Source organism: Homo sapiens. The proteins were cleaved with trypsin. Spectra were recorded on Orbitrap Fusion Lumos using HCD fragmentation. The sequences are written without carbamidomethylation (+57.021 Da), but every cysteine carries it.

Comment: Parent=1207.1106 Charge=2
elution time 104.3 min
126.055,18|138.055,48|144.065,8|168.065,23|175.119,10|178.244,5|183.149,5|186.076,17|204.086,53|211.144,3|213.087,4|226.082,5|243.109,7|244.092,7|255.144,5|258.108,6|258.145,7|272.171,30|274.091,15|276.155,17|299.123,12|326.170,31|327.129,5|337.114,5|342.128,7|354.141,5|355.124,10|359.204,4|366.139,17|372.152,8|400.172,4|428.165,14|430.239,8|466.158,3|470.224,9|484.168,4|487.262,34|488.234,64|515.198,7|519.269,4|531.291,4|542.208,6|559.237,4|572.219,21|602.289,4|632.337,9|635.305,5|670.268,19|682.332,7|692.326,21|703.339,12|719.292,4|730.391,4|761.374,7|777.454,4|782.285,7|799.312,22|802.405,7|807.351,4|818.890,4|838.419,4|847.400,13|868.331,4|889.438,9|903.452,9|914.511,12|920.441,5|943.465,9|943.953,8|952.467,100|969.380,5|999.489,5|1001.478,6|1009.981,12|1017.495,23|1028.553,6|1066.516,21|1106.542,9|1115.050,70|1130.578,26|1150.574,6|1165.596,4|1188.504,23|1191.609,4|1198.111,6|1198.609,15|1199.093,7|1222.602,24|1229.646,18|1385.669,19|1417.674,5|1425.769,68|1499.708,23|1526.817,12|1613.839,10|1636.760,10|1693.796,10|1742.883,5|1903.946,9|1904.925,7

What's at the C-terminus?
The residue is arginine (R).

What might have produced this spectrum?
LAPLDPLGHNYGVYTVTDQSPR
Certainty: near certain

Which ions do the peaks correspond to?
175.119 (y1), 255.144 (y2-NH3), 272.171 (y2), 326.170 (int PLD), 359.204 (y3), 487.262 (y4), 519.269 (int PLGHN), 602.289 (y5), 682.332 (int PLGHNY), 703.339 (y6), 777.454 (b8), 802.405 (y7), 818.890 (y14++), 847.400 (y15++), 903.452 (y8), 914.511 (b9), 943.465 (y17-H2O++), 943.953 (y17-NH3++), 952.467 (y17++), 1009.981 (y18++), 1028.553 (b10), 1066.516 (y9), 1106.542 (y20-NH3++), 1115.050 (y20++), 1150.574 (y21++), 1191.609 (b11), 1198.111 (parent-H2O++), 1198.609 (parent-H2O++ isotope), 1222.602 (y11), 1385.669 (y12), 1499.708 (y13), 1636.760 (y14), 1693.796 (y15)